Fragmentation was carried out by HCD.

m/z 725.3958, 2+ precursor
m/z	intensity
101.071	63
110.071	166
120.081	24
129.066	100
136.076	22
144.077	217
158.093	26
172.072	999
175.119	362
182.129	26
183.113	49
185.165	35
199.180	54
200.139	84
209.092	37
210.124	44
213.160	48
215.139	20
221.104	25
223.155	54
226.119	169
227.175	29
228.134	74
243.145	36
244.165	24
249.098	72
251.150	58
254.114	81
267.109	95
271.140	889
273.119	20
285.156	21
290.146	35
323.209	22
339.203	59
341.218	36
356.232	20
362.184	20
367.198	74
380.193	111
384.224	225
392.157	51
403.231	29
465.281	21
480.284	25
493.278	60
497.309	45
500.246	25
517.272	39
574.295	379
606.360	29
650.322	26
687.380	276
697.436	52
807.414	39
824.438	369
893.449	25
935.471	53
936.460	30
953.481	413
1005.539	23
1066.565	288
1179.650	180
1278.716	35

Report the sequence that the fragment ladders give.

With a charge of 2+, the precursor at m/z 725.3958 amounts to 1448.777 Da as a neutral molecule.

y ladder, read from the C-terminal end, beginning with water plus a proton (19.018):
y1 175.119: +156.101 = R
y2 290.146: +115.027 = D
y3 403.231: +113.085 = L/I
y4 517.272: +114.041 = N
y5 574.295: +57.023 = G
y6 687.380: +113.085 = L/I
y7 824.438: +137.058 = H
y8 953.481: +129.043 = E
y9 1066.565: +113.084 = L/I
y10 1179.650: +113.085 = L/I
y11 1278.716: +99.066 = V
Delta (MH+ - last y): 171.07 = possibly G + N

b ions: N-terminus first, starting mass one proton (1.007):
b? 172.072: +171.065 = possibly G + N
b? 271.140: +99.068 = V
b? 384.224: +113.084 = L/I
b? 497.309: +113.085 = L/I

Together the steps give (171.065 Da)VLLEHLGNLDR, with each open stretch written as its mass. L stands for leucine or isoleucine, which have the same mass.

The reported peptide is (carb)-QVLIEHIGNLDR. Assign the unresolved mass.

(carb)-Q accounts for the 171.065 gap (calc. 171.064).
The peptide's calculated mass is 1448.774 Da.

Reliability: confident, 99%
Fragment ions: imm Q 101.07, imm H 110.07, a1 144.08, y1-17 158.09, b1 172.07, y1 175.12, int VL-28 185.17, int LI-28 199.18, int NL-28 200.14, int VL 213.16, int HI-28 223.16, int LI 227.18, int NL 228.13, a2 243.15, int EH-18 249.10, int HI 251.15, b2-17 254.11, int EH 267.11, b2 271.14, y2-17 273.12, int IGN 285.16, y2 290.15, a3 356.23, int IEH-18 362.18, b3-17 367.20, int IEH 380.19, b3 384.22, y3 403.23, b4-17 480.28, int LIEH 493.28, b4 497.31, y4-17 500.25, y4 517.27, y5 574.30, y6 687.38, y7-17 807.41, y7 824.44, y8-18 935.47, y8-17 936.46, y8 953.48, y9 1066.57, y10 1179.65, y11 1278.72